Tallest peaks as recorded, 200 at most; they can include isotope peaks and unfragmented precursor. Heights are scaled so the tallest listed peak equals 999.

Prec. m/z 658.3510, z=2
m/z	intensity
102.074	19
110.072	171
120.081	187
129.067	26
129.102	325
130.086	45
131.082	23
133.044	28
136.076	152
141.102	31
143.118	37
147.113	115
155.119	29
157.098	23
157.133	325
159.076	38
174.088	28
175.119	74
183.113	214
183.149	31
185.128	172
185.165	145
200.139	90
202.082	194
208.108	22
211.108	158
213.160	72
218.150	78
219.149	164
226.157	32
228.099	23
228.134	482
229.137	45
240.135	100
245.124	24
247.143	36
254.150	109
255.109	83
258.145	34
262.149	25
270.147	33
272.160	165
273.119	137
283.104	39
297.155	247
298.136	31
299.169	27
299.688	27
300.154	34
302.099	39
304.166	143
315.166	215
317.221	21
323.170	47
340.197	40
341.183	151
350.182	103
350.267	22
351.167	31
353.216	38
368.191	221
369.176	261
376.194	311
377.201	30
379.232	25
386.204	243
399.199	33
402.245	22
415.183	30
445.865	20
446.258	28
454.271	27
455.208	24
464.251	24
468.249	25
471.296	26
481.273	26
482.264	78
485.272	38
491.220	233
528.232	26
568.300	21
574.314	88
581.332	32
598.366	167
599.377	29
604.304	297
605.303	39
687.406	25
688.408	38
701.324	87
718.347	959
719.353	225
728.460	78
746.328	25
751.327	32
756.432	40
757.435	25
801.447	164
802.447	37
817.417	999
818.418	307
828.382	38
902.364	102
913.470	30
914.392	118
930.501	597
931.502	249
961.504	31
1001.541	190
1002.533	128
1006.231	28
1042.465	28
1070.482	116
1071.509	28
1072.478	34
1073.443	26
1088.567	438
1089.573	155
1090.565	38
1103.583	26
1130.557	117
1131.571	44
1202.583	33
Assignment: LNSALVNLDNSR (99%)
Molecular formula: C54H94N18O20
Theoretical neutral mass: 1314.6892 Da
Precursor mass error: -1.3 ppm
Intensity explained: 65%
Cleavages seen: 10 of 11
Neutral mass: 1314.687 Da
Identified fragments: 131.082 (internal-SA-CO) | 157.133 (internal-AL-CO) | 159.076 (internal-SA) | 174.088 (internal-NS-CO) | 175.119 (y1+) | 185.128 (internal-AL) | 185.165 (internal-LV-CO) | 200.139 (a2+) | 202.082 (internal-NS) | 211.108 (b2-NH3+) | 213.160 (internal-LV) | 228.134 (b2+) | 229.137 (b2+ iso1) | 245.124 (y2-NH3+) | 254.150 (internal-SAL-H2O) | 255.109 (internal-NSA-H2O) | 262.149 (y2+) | 272.160 (internal-SAL) | 273.119 (internal-NSA) | 297.155 (b3-H2O+) | 298.136 (b3-NH3+) | 315.166 (b3+) | 351.167 (y6-NH3++) | 368.191 (b4-H2O+) | 369.176 (b4-NH3+) | 376.194 (y3+) | 377.201 (y3+ iso1) | 386.204 (b4+) | 481.273 (b5-H2O+) | 482.264 (b5-NH3+) | 491.220 (y4+) | 581.332 (b6-NH3+) | 604.304 (y5+) | 605.303 (y5+ iso1) | 701.324 (y6-NH3+) | 718.347 (y6+) | 719.353 (y6+ iso1) | 817.417 (y7+) | 818.418 (y7+ iso1) | 913.470 (y8-NH3+) | 930.501 (y8+) | 931.502 (y8+ iso1) | 1001.541 (y9+) | 1088.567 (y10+) | 1089.573 (y10+ iso1)

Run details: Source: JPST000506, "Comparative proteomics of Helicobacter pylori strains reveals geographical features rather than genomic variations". Experimental condition: organism: Helicobacter pylori. Proteolytic enzyme: trypsin.